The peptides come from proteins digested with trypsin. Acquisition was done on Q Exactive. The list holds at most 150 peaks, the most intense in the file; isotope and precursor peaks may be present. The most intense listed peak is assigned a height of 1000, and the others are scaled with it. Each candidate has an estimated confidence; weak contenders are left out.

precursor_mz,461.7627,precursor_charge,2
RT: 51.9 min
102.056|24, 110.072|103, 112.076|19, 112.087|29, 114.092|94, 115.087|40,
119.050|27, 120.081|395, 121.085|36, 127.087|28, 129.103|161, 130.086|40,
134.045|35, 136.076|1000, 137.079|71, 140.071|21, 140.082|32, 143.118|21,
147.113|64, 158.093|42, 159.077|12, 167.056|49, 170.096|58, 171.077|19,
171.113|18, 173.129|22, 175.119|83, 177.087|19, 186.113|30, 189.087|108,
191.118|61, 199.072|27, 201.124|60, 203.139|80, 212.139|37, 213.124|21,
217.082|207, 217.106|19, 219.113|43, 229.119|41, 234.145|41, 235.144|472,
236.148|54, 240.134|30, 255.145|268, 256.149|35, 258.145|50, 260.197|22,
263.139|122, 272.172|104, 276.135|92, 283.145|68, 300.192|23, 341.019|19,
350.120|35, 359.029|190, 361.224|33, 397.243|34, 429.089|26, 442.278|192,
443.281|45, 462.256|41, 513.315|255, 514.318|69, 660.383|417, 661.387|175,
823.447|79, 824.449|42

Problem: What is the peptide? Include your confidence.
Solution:
1. VYFAGLPR (very strong, 99%)

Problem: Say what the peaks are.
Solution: y1 = 175.119; y2 = 272.172; y4 = 442.278; y5 = 513.315; y6 = 660.383; y7 = 823.447; b2 = 263.139; y1-NH3 = 158.093; y2-NH3 = 255.145; a2 = 235.144; int. GL-CO = 143.118; int. GL = 171.113; int. FA-CO = 191.118; int. FA = 219.113; int. FAG = 276.135; immonium R-NH3 = 112.087; immonium F = 120.081; immonium Y = 136.076; immonium F 13C = 121.085; immonium Y 13C = 137.079; a2 13C = 236.148; y2-NH3 13C = 256.149; y4 13C = 443.281; y5 13C = 514.318; y6 13C = 661.387; y7 13C = 824.449

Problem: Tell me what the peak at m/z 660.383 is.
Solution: The signal at m/z 660.383 corresponds to y6, namely the last 6 residues (FAGLPR), charge 1+.

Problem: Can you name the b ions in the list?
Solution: b2.